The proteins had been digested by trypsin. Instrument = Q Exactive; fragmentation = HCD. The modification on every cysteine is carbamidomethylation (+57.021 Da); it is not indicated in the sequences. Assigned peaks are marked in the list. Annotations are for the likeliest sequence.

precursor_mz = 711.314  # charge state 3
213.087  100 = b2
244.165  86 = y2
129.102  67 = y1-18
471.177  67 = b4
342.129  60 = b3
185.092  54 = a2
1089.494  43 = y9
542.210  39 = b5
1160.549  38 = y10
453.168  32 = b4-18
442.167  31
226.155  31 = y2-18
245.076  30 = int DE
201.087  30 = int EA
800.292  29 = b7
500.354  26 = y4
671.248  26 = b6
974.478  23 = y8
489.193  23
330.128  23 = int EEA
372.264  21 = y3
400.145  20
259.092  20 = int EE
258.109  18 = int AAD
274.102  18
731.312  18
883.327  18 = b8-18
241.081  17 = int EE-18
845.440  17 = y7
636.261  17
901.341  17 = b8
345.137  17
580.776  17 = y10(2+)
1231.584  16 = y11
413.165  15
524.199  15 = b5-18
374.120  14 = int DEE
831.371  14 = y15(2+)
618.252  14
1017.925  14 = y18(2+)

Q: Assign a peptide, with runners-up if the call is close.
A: PDEEAEETAADEDDDKKPK
Est. probability: 99%
Competing matches: none

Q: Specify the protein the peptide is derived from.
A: Histidine kinase/HSP90-like ATPase domain-containing protein (BJF96_g10073, A0AA44W839), residues 217 to 235 (not unique: other genes encoding it, 1).